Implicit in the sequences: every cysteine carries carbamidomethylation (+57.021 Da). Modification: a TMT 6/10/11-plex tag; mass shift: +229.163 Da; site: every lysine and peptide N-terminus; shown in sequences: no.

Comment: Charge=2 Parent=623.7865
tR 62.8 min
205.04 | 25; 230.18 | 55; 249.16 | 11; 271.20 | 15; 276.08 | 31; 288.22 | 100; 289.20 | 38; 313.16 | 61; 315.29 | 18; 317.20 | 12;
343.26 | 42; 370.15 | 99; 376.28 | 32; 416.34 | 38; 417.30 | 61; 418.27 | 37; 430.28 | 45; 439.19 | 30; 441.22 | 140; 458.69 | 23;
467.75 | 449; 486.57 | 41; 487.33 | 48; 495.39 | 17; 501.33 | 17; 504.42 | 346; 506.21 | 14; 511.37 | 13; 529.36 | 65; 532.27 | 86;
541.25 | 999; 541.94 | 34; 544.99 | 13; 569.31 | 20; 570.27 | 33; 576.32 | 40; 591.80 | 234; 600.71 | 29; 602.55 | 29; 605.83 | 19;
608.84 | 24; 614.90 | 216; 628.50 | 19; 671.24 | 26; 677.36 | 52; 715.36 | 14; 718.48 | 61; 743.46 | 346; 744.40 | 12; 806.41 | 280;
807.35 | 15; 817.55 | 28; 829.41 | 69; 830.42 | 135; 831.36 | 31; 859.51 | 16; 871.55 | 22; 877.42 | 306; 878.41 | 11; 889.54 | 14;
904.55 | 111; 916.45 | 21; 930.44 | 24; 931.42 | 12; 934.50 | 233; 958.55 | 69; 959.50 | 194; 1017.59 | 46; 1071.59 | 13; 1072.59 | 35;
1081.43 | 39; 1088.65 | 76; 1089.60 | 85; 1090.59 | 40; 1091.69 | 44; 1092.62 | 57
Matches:
1) SVCTEAGM(ox)F, 0.99
Theoretical neutral mass: 1245.5573 Da
Precursor mass error: +1.0 ppm
Cleavages seen: 8 of 8
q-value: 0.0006
Precursor neutral mass: 1245.558 Da
Specificity: one end was not made by the enzyme
Order not fixed by the main ion series: none
Assigned peaks: 313.16 [y2+]; 370.15 [y3+]; 441.22 [y4+]; 570.27 [y5+]; 671.24 [y6+]; 930.44 [y8+]; 416.34 [b2+]; 576.32 [b3+]; 677.36 [b4+]; 806.41 [b5+]; 877.42 [b6+]; 934.50 [b7+]; 1081.43 [b8+]; 916.45 [b7-H2O+]; 614.90 [parent-H2O++]; 807.35 [b5+ M+1]; 878.41 [b6+ M+1]; 931.42 [y8+ M+1]

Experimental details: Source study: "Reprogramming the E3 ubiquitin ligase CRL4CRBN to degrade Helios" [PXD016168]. Organism of origin: Homo sapiens. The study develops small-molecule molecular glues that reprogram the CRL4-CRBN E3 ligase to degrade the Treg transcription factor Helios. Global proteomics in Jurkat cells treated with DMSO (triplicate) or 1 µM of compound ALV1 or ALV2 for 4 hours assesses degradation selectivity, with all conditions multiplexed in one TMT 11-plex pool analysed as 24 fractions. Sample conditions: run type: fraction series; strain: Jurkat; material: cells; health: T-cell acute lymphoblastic leukemia cell line; time: 4 hours; tmt channels: vehicle (DMSO) x3, ALV1 1 µM, ALV2 1 µM; fraction: 7. The protease here was trypsin. The instrument was Orbitrap Fusion Lumos, and the fragmentation method was CID. Fragments were measured at unit resolution, so match them within 0.5 m/z.